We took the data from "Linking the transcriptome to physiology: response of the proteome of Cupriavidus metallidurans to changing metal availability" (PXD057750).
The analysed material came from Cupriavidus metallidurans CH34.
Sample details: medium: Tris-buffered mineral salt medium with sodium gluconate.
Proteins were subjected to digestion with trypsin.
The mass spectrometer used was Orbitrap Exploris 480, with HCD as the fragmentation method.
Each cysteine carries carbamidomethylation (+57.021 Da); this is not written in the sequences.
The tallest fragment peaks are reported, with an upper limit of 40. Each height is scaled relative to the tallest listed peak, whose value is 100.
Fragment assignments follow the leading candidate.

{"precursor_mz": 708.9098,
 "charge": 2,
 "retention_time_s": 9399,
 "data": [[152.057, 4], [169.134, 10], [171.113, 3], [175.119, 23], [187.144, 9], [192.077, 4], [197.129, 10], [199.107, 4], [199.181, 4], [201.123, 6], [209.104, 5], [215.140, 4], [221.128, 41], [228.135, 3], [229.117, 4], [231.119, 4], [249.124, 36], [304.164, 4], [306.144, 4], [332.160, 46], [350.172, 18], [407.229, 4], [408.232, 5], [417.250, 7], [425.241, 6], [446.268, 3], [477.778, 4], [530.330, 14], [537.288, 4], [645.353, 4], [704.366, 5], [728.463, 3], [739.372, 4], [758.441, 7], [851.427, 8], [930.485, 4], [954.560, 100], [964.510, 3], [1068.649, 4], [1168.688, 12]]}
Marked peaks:
  175.119 y1 +R
  304.164 y2 +E
  417.250 y3 +I
  530.330 y4 +L
  645.353 y5 +D
  758.441 y6 +L
  954.560 y8 +PV
  477.778 y8²⁺
  1168.688 y10 +TI
  249.124 b2 +TF
  350.172 b3 +T
  332.160 b3-H2O
  221.128 a2
  169.134 internal PV-CO
  187.144 internal TI-CO
  197.129 internal PV
  201.123 internal LD-CO
  215.140 internal TI
  229.117 internal LD
  425.241 internal PVLD
First choice: TFTIPVLDLIER [firm, 99%]
Mass error: +1.9 ppm
Intensity explained: 82%
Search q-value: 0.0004
Source protein: Hippurate hydrolase (Benzoylglycine amidohydrolase) (Hippuricase) (hipO, Q1LIJ5)
Measured neutral mass: 1415.805 Da
Order not shown by the fragments: T1-F2, P5-V6